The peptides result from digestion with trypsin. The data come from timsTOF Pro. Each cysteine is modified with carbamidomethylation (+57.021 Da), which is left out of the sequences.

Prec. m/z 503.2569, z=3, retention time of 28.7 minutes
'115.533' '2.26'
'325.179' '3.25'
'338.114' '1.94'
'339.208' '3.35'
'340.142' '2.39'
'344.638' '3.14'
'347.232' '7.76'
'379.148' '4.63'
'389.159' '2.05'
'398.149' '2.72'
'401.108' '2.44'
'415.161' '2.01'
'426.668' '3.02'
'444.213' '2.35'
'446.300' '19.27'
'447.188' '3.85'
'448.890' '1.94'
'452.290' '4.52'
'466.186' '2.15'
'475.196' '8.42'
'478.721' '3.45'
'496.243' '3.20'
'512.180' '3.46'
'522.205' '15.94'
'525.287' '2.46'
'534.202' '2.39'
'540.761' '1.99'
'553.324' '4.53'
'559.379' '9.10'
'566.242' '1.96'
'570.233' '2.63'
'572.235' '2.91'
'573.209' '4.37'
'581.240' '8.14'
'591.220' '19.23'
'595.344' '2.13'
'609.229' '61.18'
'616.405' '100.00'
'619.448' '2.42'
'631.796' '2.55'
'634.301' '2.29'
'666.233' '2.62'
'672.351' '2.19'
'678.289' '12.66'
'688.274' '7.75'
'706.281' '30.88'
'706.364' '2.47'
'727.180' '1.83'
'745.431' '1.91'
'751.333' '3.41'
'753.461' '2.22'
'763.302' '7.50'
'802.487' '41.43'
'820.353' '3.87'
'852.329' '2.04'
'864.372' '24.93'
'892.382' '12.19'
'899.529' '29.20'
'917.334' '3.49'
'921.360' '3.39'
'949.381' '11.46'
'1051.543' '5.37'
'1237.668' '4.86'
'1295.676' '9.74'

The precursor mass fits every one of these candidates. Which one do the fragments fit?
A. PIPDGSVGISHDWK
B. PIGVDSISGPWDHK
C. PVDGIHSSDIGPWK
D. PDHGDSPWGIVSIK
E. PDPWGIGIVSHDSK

D, which is PDHGDSPWGIVSIK. Matched b and y ion counts: 0 for A, 0 for B, 1 for C, 11 for D and 1 for E.

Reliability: very high
What each peak is:
* 347.232 = y3
* 446.300 = y4
* 559.379 = y5
* 616.405 = y6
* 802.487 = y7
* 899.529 = y8
* 1295.676 = y12
* 609.229 = b6
* 706.281 = b7
* 949.381 = b9
* 475.196 = b9++
* 389.159 = b4-H2O
* 591.220 = b6-H2O
* 688.274 = b7-H2O
* 344.638 = b7-H2O++
* 466.186 = b9-H2O++
* 678.289 = a7